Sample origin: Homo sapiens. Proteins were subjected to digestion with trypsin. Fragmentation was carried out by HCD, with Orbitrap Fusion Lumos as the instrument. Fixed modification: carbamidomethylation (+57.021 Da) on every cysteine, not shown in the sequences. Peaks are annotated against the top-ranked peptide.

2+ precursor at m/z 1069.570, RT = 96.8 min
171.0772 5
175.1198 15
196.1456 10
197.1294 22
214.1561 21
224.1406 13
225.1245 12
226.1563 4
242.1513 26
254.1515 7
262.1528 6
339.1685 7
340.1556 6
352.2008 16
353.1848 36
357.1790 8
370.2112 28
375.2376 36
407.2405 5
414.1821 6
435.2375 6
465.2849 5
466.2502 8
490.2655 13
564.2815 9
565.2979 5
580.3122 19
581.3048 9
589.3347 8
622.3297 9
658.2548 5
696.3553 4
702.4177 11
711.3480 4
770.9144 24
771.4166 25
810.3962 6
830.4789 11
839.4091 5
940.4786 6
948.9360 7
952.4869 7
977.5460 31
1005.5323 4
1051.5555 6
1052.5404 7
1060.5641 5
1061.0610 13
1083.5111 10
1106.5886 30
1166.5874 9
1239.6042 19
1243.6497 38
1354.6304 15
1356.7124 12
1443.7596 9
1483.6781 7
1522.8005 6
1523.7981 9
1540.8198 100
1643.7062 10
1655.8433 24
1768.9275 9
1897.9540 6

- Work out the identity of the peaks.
  1540.8198  y13
1243.6497  y10
353.1848  b3-17
375.2376  y3
977.5460  y8
1106.5886  y9
370.2112  b3
242.1513  b2
771.4166  y13^2+ isotope
770.9144  y13^2+
1655.8433  y14
214.1561  a2
580.3122  b5-18
352.2008  b3-18
175.1198  y1
1061.0610  prec-17^2+
490.2655  y4
224.1406  b2-18
225.1245  b2-17
702.4177  y6
830.4789  y7
1443.7596  y12
1523.7981  y13-17
564.2815  PSLHE internal
622.3297  y10^2+
581.3048  b10^2+
1768.9275  y15
589.3347  y5
357.1790  QID internal
1522.8005  y13-18
435.2375  PSLH internal
414.1821  HEF internal
262.1528  y2
940.4786  y16-17^2+
1060.5641  prec-18^2+
465.2849  b4-18
711.3480  PSLHEF internal
1005.5323  y17^2+

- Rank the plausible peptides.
  1. QLQIDPSLHEFQLVDLSR: very high

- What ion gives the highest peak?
  The ion observed at m/z 1540.8198 is y13. It represents the last 13 residues (PSLHEFQLVDLSR), charge 1+.